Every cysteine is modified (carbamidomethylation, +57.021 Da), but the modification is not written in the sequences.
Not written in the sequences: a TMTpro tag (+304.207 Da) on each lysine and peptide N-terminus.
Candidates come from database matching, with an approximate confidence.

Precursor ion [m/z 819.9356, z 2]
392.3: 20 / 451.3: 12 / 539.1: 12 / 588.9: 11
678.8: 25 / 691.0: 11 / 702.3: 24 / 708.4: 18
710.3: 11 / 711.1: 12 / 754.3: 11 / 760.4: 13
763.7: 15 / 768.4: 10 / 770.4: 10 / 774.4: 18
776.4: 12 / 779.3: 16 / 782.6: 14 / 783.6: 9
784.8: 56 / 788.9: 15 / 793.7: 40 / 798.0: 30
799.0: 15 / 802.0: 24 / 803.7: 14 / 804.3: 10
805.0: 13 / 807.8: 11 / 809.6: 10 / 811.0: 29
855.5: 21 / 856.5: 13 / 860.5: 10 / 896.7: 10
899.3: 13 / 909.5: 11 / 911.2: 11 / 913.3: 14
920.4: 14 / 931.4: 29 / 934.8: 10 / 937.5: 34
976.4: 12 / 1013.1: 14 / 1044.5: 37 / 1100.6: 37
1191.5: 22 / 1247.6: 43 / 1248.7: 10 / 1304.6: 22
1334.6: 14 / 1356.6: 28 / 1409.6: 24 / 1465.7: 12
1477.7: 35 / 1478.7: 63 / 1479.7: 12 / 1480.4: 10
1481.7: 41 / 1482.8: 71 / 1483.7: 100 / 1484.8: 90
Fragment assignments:
708.4: y5
779.3: y6 +A
937.5: y8 +GT
1100.6: y9 +Y
1247.6: y10 +F
392.3: b1 +S
702.3: b3 +FY
860.5: b5 +GT
931.4: b6 +A
1044.5: b7 +L
1191.5: b8 +F
1304.6: b9 +L
920.4: y8-NH3
811.0: prec-H2O++
1248.7: y10 isotope
Sequence: SFYGTALFLCR (confidence 99%)
Mods: only the fixed ones
Calculated monoisotopic mass: 1637.8560 Da
Mass error: +0.4 ppm
Bonds covered: 8 of 10
Protein: Fatty acid synthase (Fasn, P19096)
Measured neutral mass: 1637.857 Da
Order not shown by the fragments: G4-T5, C10-R11

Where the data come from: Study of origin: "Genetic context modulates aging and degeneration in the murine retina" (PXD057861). Organism of origin: Mus musculus. Sample conditions: material: retina; mixed conditions: nine mouse strains at 4, 12 and 18 months, both sexes, plus pooled carrier channel. Digestion protease: trypsin. Peptides were fragmented with CID and the spectra were recorded on Orbitrap Eclipse. Fragment m/z values are accurate only to about 0.5.